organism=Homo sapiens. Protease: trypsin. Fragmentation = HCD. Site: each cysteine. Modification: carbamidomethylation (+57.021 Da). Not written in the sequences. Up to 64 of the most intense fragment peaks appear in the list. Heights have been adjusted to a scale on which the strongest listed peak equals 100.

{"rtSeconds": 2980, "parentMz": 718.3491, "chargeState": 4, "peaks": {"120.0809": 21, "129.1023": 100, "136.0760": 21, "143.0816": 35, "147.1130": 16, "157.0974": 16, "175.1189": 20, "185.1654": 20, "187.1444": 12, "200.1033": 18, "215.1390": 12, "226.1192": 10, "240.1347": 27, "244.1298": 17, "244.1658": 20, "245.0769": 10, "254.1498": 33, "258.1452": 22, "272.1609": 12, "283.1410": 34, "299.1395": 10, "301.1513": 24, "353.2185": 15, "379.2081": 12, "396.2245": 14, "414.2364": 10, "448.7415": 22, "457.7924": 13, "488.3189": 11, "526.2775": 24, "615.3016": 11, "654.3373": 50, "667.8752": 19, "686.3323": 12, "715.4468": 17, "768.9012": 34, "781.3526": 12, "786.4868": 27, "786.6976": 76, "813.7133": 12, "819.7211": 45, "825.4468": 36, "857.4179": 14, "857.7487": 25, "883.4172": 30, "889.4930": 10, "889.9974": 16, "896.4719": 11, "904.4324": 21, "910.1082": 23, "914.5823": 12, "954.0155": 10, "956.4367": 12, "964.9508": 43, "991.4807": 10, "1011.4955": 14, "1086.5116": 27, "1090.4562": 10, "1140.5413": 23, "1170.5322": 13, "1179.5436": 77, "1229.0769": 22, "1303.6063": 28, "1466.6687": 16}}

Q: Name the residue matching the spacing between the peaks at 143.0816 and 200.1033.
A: Gap 57.0217: glycine (G), residue mass 57.0215.

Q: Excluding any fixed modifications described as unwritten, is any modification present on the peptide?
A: Yes; carbamylation on the N-terminus.

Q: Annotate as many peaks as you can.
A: y1 +R (175.12); y3 +FG (379.21); y4 +F (526.28); y5 +Q (654.34); y7 +NK (896.47); y7++ (448.74); y8 +D (1011.50); y9 +E (1140.54); y10 +Y (1303.61); y11 +Y (1466.67); y14++ +GNK (883.42); y15++ +Y (964.95); y16+++ +K (686.33); y17++ +D (1086.51); y19++ +GE (1179.54); y19+++ (786.70); y20++ +V (1229.08); y20+++ (819.72); y21+++ +L (857.42); y23+++ +GT (910.11); b1 +(+43.01)-V (143.08); b2 +G (200.10); b3 +T (301.15); b4 +L (414.24); y15-NH3++ (956.44); y19-H2O++ (1170.53); b3-H2O (283.14); b4-H2O (396.22); int VG-CO (129.10); int VG (157.10); int TL-CO (187.14); int TL (215.14); int DK (244.13); int ED (245.08); int GTL-H2O (254.15); int GTL (272.16); immonium F (120.08); immonium Y (136.08); y21+++ 13C (857.75)

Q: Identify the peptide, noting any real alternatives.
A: (+43.01)-VGTLVGEDKYGNKYYEDNKQFFGR 99%